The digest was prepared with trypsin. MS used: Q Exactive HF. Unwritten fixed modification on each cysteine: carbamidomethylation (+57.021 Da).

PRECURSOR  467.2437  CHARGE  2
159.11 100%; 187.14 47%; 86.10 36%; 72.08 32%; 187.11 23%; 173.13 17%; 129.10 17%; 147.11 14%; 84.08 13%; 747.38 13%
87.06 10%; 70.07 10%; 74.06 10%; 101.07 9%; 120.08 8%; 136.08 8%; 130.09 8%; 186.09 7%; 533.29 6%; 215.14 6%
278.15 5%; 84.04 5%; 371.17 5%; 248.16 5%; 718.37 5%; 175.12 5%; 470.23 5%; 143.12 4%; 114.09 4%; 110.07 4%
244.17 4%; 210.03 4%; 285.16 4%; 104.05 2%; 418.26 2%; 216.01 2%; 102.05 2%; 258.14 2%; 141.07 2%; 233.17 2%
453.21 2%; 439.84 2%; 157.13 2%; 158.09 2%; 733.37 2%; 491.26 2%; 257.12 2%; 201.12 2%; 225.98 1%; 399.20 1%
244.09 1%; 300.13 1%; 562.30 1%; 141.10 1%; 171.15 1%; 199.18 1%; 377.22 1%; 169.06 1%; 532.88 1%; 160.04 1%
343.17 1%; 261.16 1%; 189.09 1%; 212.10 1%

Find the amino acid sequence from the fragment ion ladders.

The precursor ion (m/z 467.2437, charge 2+) has a neutral mass of 932.473 Da.

y ions in order from the C-terminus, measured from water plus a proton (19.018):
y1 147.11: +128.09 = K
y2 278.15: +131.04 = M
y3 377.22: +99.07 = V
y4 491.26: +114.04 = N
y5 562.30: +71.04 = A
y7 747.38: +185.08 = a gap that could be A + N, or G + Q
From the last y ion up to MH+: 186.10 = a gap that could be S + V

We read the b series from the N-terminus, starting from a proton (1.007):
b2 187.11: +186.10 = a gap that could be S + V
b3 258.14: +71.03 = A

From b 258.14, y 562.30 and the neutral mass: 114.05 = N

These steps get as far as [186.10 Da]ANANVMK, leaving the gaps open.

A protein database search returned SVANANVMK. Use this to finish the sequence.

Gap 186.10 -> SV (186.100)
Whole peptide: calculated 932.475 Da, measured 932.473.

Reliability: confident
Fragment assignments: Imm-V = 72.08, Imm-K-NH3 = 84.08, Imm-N = 87.06, Imm-M = 104.05, y1-H2O = 129.10, y1-NH3 = 130.09, y1 = 147.11, internal-AN-CO = 158.09, a2 = 159.11, internal-AN = 186.09, b2 = 187.11, internal-ANA = 257.12, b3 = 258.14, y2 = 278.15, internal-VAN = 285.16, internal-NAN = 300.13, internal-ANAN = 371.17, y3 = 377.22, internal-NANV = 399.20, y4 = 491.26, y5 = 562.30, y7 = 747.38